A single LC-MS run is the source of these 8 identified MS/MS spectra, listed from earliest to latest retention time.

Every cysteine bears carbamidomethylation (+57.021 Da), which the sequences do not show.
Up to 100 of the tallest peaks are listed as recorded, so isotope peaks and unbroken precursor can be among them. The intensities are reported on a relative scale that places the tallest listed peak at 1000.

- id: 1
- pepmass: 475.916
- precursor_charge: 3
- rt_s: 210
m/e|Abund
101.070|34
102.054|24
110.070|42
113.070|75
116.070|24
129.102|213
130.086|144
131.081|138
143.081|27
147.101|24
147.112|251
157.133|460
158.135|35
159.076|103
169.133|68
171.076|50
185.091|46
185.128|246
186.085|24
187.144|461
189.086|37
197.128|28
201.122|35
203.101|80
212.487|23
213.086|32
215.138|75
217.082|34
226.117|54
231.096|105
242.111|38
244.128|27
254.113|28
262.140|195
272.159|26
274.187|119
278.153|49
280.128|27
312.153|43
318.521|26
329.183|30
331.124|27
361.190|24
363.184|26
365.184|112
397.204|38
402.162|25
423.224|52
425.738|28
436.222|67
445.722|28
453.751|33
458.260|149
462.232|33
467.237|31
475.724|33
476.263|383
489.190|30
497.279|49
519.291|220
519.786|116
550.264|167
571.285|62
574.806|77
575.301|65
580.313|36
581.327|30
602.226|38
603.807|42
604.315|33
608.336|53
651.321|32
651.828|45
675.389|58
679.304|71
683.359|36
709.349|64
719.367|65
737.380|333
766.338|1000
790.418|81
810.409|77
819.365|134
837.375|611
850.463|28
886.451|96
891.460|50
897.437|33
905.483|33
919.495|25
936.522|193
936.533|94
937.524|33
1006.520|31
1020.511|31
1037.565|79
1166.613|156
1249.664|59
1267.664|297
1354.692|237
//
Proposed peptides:
* ASTETPRPQPVDK, probability 99%
Intensity explained: 29%; Order not fixed by the main ion series: P6-Q9, P10-V11
Identified fragments: 101.070 imm Q | 102.054 imm E | 129.102 y1-18 | 130.086 y1-17 | 131.081 a2 | 147.112 y1 | 159.076 b2 | 242.111 b3-18 | 244.128 y2-18 | 262.140 y2 | 312.153 int. PVD | 363.184 b7-18^2 | 423.224 y11^3 | 458.260 y4 | 519.291 y9^2 | 574.806 y10-18^2 | 675.389 int. PRPQPV | 919.495 y8-17 | 936.522 y8 | 937.524 y8 iso1 | 1037.565 y9 | 1166.613 y10 | 1249.664 y11-18 | 1267.664 y11 | 1354.692 y12
Probable co-eluting peptide: LASENASMK/2 at m/z 475.73, with 185.128 b2 | 272.159 b3 | 278.153 y2 | 365.184 y3 | 436.222 y4 | 550.264 y5 | 679.304 y6 | 766.338 y7 | 837.375 y8

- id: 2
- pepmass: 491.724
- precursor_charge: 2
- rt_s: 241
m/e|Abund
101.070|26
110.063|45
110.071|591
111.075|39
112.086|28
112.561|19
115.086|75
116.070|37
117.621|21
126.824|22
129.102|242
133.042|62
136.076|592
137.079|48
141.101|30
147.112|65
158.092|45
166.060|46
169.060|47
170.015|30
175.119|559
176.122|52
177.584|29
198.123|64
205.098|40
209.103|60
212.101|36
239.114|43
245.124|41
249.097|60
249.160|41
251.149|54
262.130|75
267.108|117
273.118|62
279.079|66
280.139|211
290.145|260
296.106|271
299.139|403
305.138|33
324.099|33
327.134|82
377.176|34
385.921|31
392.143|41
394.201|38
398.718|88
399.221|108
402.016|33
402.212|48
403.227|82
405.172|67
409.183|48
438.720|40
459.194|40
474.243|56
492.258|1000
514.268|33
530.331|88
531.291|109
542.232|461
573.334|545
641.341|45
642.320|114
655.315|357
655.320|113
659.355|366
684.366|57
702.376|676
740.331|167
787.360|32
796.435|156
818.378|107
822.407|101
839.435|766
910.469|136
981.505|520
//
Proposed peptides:
* CYQQIDR, probability 99%
Intensity explained: 25%; Order not fixed by the main ion series: none
Identified fragments: 101.070 imm Q | 112.086 imm R-17 | 133.042 a1 | 136.076 imm Y | 137.079 imm Y iso1 | 158.092 y1-17 | 175.119 y1 | 176.122 y1 iso1 | 273.118 y2-17 | 290.145 y2 | 296.106 a2 | 324.099 b2 | 403.227 y3 | 514.268 y4-17 | 531.291 y4 | 641.341 y5-18 | 642.320 y5-17 | 659.355 y5 | 822.407 y6
Probable co-eluting peptide: AAHEGLIDR/2 at m/z 491.26, with 280.139 b3 | 409.183 b4 | 573.334 y5 | 702.376 y6 | 839.435 y7 | 910.469 y8

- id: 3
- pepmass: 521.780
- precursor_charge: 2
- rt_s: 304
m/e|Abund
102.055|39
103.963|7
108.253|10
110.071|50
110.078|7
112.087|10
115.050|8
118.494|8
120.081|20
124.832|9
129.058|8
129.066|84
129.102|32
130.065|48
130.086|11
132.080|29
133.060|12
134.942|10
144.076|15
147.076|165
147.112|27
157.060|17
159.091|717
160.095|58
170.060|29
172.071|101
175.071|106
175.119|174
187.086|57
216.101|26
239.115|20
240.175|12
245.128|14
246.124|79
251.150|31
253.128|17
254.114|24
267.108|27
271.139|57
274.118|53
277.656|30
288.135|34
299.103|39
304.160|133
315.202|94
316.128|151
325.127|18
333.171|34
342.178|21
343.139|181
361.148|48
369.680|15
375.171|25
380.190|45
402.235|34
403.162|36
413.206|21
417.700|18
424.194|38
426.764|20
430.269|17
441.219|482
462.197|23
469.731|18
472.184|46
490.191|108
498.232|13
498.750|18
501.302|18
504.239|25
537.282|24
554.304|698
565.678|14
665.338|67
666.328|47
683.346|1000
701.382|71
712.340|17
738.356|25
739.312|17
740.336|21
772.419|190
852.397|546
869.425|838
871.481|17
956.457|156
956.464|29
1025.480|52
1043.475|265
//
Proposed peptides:
* NGVAAEVSPAK, probability 90%
Intensity explained: 9%; Order not fixed by the main ion series: N1-G2, A5-E6, P9-A10
Identified fragments: 102.055 imm E | 129.102 y1-18 | 130.086 y1-17 | 144.076 a2 | 147.112 y1 | 172.071 b2 | 253.128 b3-18 | 254.114 b3-17 | 271.139 b3 | 315.202 y3 | 342.178 b4 | 402.235 y4 | 501.302 y5 | 701.382 y7 | 772.419 y8 | 871.481 y9

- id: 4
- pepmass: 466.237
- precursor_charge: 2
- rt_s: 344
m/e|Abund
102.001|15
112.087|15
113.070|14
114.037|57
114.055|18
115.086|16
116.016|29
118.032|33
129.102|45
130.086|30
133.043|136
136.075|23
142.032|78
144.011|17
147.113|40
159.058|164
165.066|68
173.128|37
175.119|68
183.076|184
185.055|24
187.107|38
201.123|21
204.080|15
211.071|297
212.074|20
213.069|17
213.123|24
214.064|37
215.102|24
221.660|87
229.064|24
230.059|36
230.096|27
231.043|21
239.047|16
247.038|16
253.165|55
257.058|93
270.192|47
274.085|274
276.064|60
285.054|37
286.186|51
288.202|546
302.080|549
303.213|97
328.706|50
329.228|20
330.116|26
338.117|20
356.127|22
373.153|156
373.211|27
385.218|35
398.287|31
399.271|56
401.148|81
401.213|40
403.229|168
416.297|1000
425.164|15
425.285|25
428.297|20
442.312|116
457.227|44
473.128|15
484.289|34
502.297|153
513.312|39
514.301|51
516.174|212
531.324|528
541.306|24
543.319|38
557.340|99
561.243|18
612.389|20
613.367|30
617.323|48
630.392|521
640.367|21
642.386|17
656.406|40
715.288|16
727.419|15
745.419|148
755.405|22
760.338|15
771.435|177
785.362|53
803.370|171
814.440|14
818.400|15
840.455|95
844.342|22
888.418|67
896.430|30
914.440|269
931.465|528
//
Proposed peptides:
* [Acetyl]-M[Oxidation]NPDLRK, probability 98%
Intensity explained: 34%; Order not fixed by the main ion series: M1-P3
Identified fragments: 112.087 imm R-17 | 129.102 y1-18 | 130.086 y1-17 | 147.113 y1 | 286.186 y2-17 | 303.213 y2 | 373.153 a3 | 385.218 int. DLR | 398.287 y3-18 | 399.271 y3-17 | 401.148 b3 | 416.297 y3 | 457.227 precursor-18^2 | 513.312 y4-18 | 514.301 y4-17 | 516.174 b4 | 531.324 y4 | 785.362 b6 | 931.465 precursor

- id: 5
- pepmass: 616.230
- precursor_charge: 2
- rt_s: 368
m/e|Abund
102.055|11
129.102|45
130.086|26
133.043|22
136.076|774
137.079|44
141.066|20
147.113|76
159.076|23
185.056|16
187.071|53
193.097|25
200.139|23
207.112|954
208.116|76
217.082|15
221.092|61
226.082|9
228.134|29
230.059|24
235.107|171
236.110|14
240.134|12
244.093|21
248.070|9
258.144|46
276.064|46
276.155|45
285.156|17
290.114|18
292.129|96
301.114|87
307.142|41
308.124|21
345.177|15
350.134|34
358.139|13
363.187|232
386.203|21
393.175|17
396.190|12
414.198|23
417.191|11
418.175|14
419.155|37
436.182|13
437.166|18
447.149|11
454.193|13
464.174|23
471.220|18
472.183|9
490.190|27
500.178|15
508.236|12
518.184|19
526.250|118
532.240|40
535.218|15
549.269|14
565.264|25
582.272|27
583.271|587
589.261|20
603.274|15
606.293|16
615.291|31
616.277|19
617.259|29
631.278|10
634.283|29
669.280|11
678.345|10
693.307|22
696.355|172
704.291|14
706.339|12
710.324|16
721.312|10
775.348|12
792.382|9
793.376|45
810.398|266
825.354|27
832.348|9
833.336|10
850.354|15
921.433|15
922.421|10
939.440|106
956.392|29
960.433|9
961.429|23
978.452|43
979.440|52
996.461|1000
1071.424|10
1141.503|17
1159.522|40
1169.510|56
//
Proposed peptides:
* CDMDQFQCK, probability 90%
Intensity explained: 7%; Order not fixed by the main ion series: F6-Q7
Identified fragments: 129.102 y1-18 | 130.086 y1-17 | 133.043 a1 | 147.113 y1 | 248.070 a2 | 276.064 b2 | 290.114 y2-17 | 307.142 y2 | 417.191 y3-18 | 418.175 y3-17 | 582.272 y4 | 693.307 y5-17 | 710.324 y5 | 825.354 y6 | 956.392 y7 | 1071.424 y8

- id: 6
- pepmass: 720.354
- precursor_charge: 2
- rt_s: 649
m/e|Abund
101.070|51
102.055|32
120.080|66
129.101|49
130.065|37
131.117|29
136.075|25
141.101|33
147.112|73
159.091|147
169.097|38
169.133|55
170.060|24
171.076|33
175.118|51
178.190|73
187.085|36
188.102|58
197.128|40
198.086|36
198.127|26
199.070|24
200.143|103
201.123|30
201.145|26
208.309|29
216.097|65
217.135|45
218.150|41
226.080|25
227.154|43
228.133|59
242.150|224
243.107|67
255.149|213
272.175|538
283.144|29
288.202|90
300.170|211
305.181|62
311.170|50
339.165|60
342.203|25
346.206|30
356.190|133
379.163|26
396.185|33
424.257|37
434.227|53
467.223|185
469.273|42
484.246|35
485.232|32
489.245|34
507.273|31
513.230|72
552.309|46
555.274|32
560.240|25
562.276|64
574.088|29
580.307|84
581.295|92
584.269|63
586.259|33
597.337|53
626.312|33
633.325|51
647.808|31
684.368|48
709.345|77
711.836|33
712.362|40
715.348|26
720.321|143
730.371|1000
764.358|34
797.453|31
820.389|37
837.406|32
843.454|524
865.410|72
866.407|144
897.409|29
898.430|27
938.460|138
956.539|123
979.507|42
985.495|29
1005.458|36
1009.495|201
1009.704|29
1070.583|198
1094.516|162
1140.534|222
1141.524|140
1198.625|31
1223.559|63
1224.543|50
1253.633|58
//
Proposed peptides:
* WLMATQQFESAK, probability 99%
Intensity explained: 28%; Order not fixed by the main ion series: none
Identified fragments: 101.070 imm Q | 102.055 imm E | 120.080 imm F | 129.101 y1-18 | 147.112 y1 | 159.091 imm W | 201.123 y2-17 | 218.150 y2 | 272.175 a2 | 300.170 b2 | 305.181 y3 | 434.227 y4 | 484.246 b4-18 | 581.295 y5 | 709.345 y6 | 711.836 precursor-17^2 | 820.389 y7-17 | 837.406 y7 | 938.460 y8 | 1009.495 y9 | 1140.534 y10 | 1253.633 y11

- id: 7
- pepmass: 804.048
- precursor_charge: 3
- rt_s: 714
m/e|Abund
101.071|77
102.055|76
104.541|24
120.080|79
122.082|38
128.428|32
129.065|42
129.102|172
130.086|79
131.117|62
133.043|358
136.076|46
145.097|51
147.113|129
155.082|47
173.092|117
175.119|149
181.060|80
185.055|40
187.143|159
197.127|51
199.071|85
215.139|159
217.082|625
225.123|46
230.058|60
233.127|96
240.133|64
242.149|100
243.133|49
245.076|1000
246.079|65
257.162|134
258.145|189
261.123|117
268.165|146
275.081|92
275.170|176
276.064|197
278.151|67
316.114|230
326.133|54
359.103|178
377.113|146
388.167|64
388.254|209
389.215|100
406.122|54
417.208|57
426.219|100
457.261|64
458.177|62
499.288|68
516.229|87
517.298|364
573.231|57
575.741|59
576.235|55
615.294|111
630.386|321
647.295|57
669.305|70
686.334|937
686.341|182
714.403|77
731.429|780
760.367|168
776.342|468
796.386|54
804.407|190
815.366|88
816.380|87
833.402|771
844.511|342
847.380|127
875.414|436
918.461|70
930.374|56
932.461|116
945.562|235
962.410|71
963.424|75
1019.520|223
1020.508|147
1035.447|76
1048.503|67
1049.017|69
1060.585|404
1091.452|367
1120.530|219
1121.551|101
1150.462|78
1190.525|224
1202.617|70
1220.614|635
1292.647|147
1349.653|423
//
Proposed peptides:
* DEAPYKEEEVCDTLTIELQK, probability 99%
Intensity explained: 58%; Order not fixed by the main ion series: D1-E2, P4-Y5, K6-E8
Identified fragments: 101.071 imm Q | 102.055 imm E | 129.102 y1-18 | 130.086 y1-17 | 133.043 imm C(cam) | 136.076 imm Y | 147.113 y1 | 187.143 int. TL-28 | 197.127 int. TL-18 | 215.139 int. TL | 217.082 a2 | 225.123 int. IE-18 | 233.127 int. PY-28 | 242.149 int. LQ | 243.133 int. IE | 245.076 b2 | 246.079 b2 iso1 | 257.162 y2-18 | 258.145 y2-17 | 261.123 int. PY | 275.170 y2 | 276.064 int. CD | 316.114 b3 | 359.103 int. CDT-18 | 377.113 int. CDT | 388.254 y3 | 389.215 int. PYK | 499.288 y4-18 | 516.229 int. KEEE | 517.298 y4 | 576.235 b5 | 630.386 y5 | 714.403 y6-17 | 731.429 y6 | 776.342 int. PYKEEE | 815.366 b7-18 | 844.511 y7 | 945.562 y8 | 962.410 b8 | 1060.585 y9 | 1091.452 b9 | 1190.525 b10 | 1202.617 y10-18 | 1220.614 y10

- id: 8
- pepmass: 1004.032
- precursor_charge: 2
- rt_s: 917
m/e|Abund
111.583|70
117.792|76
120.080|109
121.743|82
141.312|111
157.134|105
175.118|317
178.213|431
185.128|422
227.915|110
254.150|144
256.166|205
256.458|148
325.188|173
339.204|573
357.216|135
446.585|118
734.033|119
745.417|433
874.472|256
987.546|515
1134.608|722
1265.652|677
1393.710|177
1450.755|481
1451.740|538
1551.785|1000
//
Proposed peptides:
* IAATVTGQMFLESQELLR, probability 99%
Intensity explained: 74%; Order not fixed by the main ion series: I1-A2, S13-L17
Identified fragments: 120.080 imm F | 157.134 a2 | 175.118 y1 | 185.128 b2 | 256.166 b3 | 339.204 b4-18 | 357.216 b4 | 745.417 y6 | 874.472 y7 | 987.546 y8 | 1134.608 y9 | 1265.652 y10 | 1393.710 y11 | 1450.755 y12 | 1551.785 y13

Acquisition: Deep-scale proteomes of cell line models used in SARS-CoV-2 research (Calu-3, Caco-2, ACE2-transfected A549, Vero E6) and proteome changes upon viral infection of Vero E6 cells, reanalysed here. Digestion was done with trypsin. The mass spectrometer used for acquisition was Orbitrap Fusion Lumos.